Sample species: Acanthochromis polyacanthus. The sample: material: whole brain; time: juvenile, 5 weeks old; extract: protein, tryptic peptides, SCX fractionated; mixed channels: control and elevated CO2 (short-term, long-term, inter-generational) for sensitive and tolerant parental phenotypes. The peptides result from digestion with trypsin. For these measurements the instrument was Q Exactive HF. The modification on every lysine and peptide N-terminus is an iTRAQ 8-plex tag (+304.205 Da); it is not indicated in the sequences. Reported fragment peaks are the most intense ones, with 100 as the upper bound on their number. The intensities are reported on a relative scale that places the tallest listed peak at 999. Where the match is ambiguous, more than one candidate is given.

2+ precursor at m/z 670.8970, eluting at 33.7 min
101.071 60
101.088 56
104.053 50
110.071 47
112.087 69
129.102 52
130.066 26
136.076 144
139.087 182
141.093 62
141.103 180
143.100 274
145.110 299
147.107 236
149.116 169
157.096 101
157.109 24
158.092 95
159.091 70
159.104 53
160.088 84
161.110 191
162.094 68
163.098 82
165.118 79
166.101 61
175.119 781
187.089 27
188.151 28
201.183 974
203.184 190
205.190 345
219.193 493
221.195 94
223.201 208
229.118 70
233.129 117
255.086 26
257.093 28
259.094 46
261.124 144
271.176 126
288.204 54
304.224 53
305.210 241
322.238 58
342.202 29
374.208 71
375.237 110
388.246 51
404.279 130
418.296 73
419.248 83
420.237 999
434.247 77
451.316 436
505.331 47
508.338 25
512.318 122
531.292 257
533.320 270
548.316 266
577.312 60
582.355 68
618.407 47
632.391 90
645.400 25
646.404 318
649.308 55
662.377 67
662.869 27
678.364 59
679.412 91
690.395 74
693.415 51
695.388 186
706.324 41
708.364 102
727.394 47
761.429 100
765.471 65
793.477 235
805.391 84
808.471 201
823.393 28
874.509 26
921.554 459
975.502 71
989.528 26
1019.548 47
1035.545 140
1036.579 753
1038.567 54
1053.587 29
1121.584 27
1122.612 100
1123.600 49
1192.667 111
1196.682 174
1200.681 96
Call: DILFPYIR
Conf.: near certain
Mass error: -0.9 ppm
Intensity explained: 36%
From protein: Enolase-phosphatase E1 (ENOPH1, A0A3Q1EL53)
Protein positions: 29-36
Species: Acanthochromis polyacanthus
Measured neutral mass: 1339.779 Da
Ion assignments:
ion	m/z
immonium R-NH3	112.087
immonium Y	136.076
y1-H2O	157.109
y1-NH3	158.092
y1	175.119
y2-NH3	271.176
y2	288.204
whole tag	305.210
int(PYI)	374.208
b1	420.237
y3-NH3	434.247
a2	505.331
y4-NH3	531.292
b2	533.320
y4	548.316
a3	618.407
b3	646.404
parent-NH3²⁺	662.377
y5-NH3	678.364
y5	695.388
b4	793.477
y6	808.471
y7	921.554
b6	1053.587